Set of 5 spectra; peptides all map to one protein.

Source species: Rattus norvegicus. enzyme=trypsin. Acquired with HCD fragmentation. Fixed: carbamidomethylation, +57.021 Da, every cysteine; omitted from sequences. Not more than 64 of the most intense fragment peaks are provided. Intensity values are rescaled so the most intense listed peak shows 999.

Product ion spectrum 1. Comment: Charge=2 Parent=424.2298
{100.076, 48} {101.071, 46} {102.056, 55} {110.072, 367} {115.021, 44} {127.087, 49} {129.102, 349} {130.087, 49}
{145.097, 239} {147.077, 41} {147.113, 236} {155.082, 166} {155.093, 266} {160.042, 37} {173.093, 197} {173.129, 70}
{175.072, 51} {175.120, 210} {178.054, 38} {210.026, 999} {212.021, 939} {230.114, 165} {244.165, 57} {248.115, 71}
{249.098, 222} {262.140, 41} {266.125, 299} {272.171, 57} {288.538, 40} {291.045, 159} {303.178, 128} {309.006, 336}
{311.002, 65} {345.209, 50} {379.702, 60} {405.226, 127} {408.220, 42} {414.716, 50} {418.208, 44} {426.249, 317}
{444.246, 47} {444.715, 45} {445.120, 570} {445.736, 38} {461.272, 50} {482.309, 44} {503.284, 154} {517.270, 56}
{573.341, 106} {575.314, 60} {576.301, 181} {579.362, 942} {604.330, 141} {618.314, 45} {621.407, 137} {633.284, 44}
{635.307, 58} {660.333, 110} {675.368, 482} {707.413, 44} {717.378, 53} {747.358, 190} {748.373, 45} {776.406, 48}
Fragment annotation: y1 +K at 147.113, y2 +D at 262.140, y4 +LQ at 503.284, y5 +T at 604.330, y6 +A at 675.368, b2 +AT at 173.093, y1-H2O at 129.102, y1-NH3 at 130.087, y7-H2O^2 at 379.702, b2-H2O at 155.082, a2 at 145.097, Imm-Q at 101.071
Putative IDs:
* ATATLQDK (firm)

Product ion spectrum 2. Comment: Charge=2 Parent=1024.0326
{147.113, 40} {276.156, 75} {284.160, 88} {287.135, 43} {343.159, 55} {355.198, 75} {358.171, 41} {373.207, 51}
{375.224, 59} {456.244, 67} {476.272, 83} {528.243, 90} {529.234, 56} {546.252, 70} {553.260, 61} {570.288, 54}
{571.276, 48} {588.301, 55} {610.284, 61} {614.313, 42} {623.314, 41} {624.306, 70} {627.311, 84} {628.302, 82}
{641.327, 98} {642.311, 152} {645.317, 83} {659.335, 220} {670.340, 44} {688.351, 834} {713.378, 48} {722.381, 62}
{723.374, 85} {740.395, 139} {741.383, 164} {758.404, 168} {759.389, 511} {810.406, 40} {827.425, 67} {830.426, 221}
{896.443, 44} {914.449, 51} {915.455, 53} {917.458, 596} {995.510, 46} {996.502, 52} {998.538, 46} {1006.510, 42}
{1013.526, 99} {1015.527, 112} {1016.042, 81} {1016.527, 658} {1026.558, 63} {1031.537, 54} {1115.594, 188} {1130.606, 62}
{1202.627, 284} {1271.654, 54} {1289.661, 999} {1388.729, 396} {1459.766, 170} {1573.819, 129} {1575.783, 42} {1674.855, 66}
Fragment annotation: y1 +K at 147.113, y2 +E at 276.156, y3 +V at 375.224, y4 +T at 476.272, y6 +PD at 688.351, y7 +A at 759.389, y8 +A at 830.426, y9 +S at 917.458, y10 +V at 1016.527, y11 +V at 1115.594, y12 +S at 1202.627, y13 +S at 1289.661, y14 +V at 1388.729, y15 +A at 1459.766, y16 +N at 1573.819, y17 +T at 1674.855, b4 at 373.207, b6 +TN at 588.301, b7 +A at 659.335, b8 +V at 758.404, b11 +SSV at 1031.537, b12 +V at 1130.606, y6-H2O at 670.340, b3-H2O at 284.160, b4-H2O at 355.198, b5-H2O at 456.244, b6-H2O at 570.288, b6-NH3 at 571.276, b7-H2O at 641.327, b7-NH3 at 642.311, b8-H2O at 740.395, b8-NH3 at 741.383, b9-H2O at 827.425, b11-H2O at 1013.526, b14-NH3 at 1271.654, precursor-NH3^2 at 1015.527, ATN internal at 287.135, ATNA internal at 358.171
Putative IDs:
* ISTATNAVSSVVSAAPDTVEK (firm)

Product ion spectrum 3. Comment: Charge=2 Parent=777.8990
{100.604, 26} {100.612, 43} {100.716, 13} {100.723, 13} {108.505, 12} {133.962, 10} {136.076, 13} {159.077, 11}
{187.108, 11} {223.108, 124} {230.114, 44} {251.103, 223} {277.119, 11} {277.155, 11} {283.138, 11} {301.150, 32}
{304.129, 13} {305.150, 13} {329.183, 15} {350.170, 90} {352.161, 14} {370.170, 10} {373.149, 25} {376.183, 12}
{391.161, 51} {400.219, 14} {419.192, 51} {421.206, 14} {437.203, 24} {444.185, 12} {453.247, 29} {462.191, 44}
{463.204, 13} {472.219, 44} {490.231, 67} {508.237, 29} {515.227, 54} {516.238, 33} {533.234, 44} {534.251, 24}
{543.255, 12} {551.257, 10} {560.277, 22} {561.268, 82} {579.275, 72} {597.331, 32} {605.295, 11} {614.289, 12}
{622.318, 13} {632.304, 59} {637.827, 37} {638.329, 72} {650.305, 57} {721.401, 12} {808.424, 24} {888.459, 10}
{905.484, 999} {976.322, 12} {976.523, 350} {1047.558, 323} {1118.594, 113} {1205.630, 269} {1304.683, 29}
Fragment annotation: y6 at 721.401, y7 +S at 808.424, y8 +P at 905.484, y8^2 at 453.247, y9 +A at 976.523, y10 +A at 1047.558, y11 +A at 1118.594, y12 +S at 1205.630, y13 +V at 1304.683, b2 +SY at 251.103, b3 +V at 350.170, b4 +S at 437.203, b5 +A at 508.237, b6 +A at 579.275, b7 +A at 650.305, y8-NH3 at 888.459, b4-H2O at 419.192, b5-H2O at 490.231, b6-H2O at 561.268, b7-H2O at 632.304, a2 at 223.108, a7 at 622.318, SA internal at 159.077, VS internal at 187.108, SAA internal at 230.114, SAAA internal at 301.150, QSL internal at 329.183, YVSA internal at 421.206, Imm-Y at 136.076
Putative IDs:
* SYVSAAAPSAFQSLR (firm)

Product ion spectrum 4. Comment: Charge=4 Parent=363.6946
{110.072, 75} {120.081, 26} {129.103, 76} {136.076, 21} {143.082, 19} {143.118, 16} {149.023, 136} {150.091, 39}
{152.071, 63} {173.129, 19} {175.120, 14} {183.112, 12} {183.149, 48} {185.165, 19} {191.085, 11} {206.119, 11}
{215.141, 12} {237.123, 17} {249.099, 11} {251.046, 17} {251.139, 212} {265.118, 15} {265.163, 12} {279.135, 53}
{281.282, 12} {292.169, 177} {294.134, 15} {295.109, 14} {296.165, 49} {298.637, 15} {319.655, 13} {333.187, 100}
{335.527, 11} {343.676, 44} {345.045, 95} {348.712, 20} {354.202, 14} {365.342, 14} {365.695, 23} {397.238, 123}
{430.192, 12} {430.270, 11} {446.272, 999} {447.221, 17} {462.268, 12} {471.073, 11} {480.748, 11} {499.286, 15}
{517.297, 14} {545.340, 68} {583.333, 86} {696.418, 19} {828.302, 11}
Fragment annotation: y1 +R at 175.120, y3 +SA at 333.187, y4 +I at 446.272, y5 +H at 583.333, y5^2 at 292.169, y6 +L at 696.418, y6^2 at 348.712, y7^2 +P at 397.238, y7^3 at 265.163, b4 at 430.192, b2-NH3 at 183.112, Imm-H at 110.072
Putative IDs:
* AKDDQTPLHISAR (firm)

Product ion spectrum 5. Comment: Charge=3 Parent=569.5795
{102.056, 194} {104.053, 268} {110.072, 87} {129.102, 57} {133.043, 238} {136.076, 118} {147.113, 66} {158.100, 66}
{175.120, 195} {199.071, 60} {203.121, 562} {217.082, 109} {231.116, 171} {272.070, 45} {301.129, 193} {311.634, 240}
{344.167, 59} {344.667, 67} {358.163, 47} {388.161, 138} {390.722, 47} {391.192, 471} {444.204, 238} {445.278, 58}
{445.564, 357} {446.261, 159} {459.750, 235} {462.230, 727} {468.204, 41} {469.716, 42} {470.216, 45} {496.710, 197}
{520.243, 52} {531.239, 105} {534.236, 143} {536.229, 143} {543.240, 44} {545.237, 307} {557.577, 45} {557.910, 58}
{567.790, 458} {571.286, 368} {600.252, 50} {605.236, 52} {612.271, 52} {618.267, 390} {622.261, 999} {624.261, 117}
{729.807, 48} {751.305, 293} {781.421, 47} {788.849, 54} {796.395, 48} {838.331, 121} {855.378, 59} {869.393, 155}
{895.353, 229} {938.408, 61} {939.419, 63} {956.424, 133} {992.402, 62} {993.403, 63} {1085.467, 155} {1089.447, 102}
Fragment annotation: y1 +R at 175.120, y3 +SE at 391.192, y4 +A at 462.230, y5 +C at 622.261, y5^2 at 311.634, y6 +E at 751.305, y7 +S at 838.331, y8 +G at 895.353, y9 +P at 992.402, y9^2 at 496.710, y10 +P at 1089.447, y10^2 at 545.237, b2 +MV at 231.116, b4 +YH at 531.239, b5 +S at 618.267, b6^2 +P at 358.163, b8 +PG at 869.393, b9 +S at 956.424, b10 +E at 1085.467, b10^2 at 543.240, y5-NH3 at 605.236, y10-H2O^2 at 536.229, y13-H2O^2 at 729.807, b5-H2O at 600.252, b9-H2O at 938.408, b9-H2O^2 at 469.716, b10-H2O^2 at 534.236, a2 at 203.121, SE-H2O internal at 199.071, SE internal at 217.082, YH internal at 301.129, YHS internal at 388.161, PPGSE internal at 468.204, Imm-E at 102.056, Imm-M at 104.053, Imm-H at 110.072, Imm-C(cam) at 133.043, Imm-Y at 136.076, b9-H2O^2 M+1 at 470.216, b9-H2O M+1 at 939.419, y9 M+1 at 993.403
Putative IDs:
* MVYHSPPGSECASER (firm)

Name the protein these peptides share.
Ankyrin-3 (Ank3, O70511).